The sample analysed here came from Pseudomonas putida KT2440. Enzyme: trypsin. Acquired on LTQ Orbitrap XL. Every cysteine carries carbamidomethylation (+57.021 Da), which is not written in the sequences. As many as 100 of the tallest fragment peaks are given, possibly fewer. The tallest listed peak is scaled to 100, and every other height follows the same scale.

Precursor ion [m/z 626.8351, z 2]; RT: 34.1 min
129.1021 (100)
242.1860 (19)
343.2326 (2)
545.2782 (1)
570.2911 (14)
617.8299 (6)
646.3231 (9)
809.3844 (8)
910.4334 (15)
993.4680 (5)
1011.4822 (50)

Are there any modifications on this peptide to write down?
Nope.

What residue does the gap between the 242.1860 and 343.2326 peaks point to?
The spacing comes out at 101.0466. That corresponds to threonine (T), residue mass 101.0477.

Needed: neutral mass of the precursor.
Result 1251.656 Da; calc: (m/z − 1.00728) × 2.

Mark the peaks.
545.2782 y4
646.3231 y5
809.3844 y6
910.4334 y7
1011.4822 y8
570.2911 y9^2
242.1860 b2
343.2326 b3
993.4680 y8-H2O
617.8299 parent-H2O^2

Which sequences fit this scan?
1. IKTTYTQQNR (99%)

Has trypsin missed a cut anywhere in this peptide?
1, C-terminal to K2.

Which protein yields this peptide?
Type VI secretion system effector, Hcp1 family (PP_3089, Q88IB0), residues 149 to 158.

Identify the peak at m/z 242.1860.
Assignment for m/z 242.1860: b2, i.e. the first 2 residues (IK), charge 1+.

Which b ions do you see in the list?
b2 and b3.